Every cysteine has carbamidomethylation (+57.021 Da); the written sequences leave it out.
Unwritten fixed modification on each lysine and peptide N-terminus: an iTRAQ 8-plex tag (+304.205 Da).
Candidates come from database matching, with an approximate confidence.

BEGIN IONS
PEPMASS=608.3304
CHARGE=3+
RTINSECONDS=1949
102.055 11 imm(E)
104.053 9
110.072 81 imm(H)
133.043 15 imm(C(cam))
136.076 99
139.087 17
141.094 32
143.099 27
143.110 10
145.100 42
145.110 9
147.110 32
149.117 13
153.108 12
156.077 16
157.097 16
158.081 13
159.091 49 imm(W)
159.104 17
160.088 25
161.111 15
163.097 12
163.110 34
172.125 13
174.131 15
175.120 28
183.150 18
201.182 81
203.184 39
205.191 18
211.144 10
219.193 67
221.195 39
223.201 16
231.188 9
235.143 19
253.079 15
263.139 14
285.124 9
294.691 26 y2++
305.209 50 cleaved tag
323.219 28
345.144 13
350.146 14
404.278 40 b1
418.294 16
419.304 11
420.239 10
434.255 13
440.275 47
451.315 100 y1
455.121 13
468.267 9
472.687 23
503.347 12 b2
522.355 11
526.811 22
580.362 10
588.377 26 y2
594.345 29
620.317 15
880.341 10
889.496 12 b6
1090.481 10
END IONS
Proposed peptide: VVGAEECWHK
Confidence: 0.98
Lower-ranked matches: none found
Mods: only the fixed ones
Monoisotopic mass: 1821.9657 Da
Matched intensity: 27%
Cleavages seen: 5 of 9
Neutral mass: 1821.969 Da

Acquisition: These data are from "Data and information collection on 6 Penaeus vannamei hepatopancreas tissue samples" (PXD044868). Taxon: Penaeus vannamei. Sample conditions: material: hepatopancreas; treatment: white spot syndrome virus infection; time: 12 h post infection. Enzymatic digestion was performed using trypsin. The spectra were recorded on Q Exactive HF.